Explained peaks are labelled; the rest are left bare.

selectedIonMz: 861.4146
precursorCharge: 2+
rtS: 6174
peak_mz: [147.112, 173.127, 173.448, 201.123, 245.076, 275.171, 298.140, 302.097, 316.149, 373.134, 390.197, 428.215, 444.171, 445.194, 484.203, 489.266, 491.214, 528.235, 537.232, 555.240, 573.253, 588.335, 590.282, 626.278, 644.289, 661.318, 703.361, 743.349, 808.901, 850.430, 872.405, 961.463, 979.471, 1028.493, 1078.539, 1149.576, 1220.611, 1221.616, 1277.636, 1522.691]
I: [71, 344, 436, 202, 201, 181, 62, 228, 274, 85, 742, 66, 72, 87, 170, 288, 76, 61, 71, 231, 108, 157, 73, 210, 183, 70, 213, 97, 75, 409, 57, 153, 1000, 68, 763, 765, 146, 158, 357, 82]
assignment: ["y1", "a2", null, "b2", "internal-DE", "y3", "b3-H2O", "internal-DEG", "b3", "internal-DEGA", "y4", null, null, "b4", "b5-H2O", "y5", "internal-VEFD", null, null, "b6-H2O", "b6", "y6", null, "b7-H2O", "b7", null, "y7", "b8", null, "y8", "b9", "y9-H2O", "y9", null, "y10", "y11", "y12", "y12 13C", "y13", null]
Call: SLDEGAAVEFDVVN[Deamidated]GAK, very strong
Mods: deamidation on N14 | Calculated mass: 1720.8156 Da | Error: -0.5 ppm | Intensity explained: 88% | Backbone bonds with an ion: 14 of 16 | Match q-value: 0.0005

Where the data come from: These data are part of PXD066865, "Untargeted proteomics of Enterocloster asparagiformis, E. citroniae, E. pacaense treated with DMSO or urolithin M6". Protein digestion was performed with trypsin. Spectrometer: Orbitrap Fusion.